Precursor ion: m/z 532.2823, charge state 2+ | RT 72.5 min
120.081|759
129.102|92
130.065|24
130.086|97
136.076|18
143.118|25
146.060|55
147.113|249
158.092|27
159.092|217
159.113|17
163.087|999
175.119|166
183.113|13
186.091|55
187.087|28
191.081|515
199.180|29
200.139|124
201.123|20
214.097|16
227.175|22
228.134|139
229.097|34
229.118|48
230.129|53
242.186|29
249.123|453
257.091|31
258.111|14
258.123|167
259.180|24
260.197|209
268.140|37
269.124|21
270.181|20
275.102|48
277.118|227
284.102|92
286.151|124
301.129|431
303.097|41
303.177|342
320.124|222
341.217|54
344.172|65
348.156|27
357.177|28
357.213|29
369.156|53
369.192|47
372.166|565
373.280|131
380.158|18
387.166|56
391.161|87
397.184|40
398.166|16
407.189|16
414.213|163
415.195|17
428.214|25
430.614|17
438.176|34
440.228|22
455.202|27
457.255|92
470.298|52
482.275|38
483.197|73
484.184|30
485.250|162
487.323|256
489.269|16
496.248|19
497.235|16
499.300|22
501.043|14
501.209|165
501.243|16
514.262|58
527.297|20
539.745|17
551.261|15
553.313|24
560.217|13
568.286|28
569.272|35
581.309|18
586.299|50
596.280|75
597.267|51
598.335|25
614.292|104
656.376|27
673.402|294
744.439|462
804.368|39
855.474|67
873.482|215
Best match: [+43.0058]-FEAWNIIK (almost certain)
Modifications: carbamylation on the N-terminus
Error: +0.2 ppm
From protein: Pro-interleukin-16 (IL16, Q14005)
Position in protein: 1298-1305
Protein's organism: Homo sapiens
Order taken from the database: none
Peak labels: a1 at 163.087, Imm-F at 120.081, AWN internal at 372.166, b1 at 191.081, y6 at 744.439, WN internal at 301.129, y5 at 673.402, y4 at 487.323, y1 at 147.113, b2 at 320.124, Imm-W at 159.092, y7 at 873.482, y2 at 260.197, AW internal at 258.123, EAWN internal at 501.209, WNI internal at 414.213, AWNI internal at 485.250, NI internal at 228.134, y3 at 373.280, NI-CO internal at 200.139, y1-NH3 at 130.086, y1-H2O at 129.102, b3 at 391.161, y7-H2O at 855.474, EAW internal at 387.166, NII internal at 341.217, AW-CO internal at 230.129, EAW-H2O internal at 369.156, y4-NH3 at 470.298, b6 at 804.368, y2-H2O at 242.186, II-CO internal at 199.180, y5-NH3 at 656.376, II internal at 227.175, WNII internal at 527.297

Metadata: Taxonomy: Homo sapiens. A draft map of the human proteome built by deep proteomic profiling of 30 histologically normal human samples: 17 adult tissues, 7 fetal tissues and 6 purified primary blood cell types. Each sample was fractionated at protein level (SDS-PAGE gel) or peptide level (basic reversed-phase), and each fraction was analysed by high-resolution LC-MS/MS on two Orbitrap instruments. Recorded for this sample: clinical group: histologically normal; time: adult; material: CD4+ T cells; extract: basic reversed-phase peptide fractionation; method: basic reversed-phase fractionation, LTQ Orbitrap Elite; fraction: 13. The peptides come from proteins digested with trypsin. Fragmentation | HCD.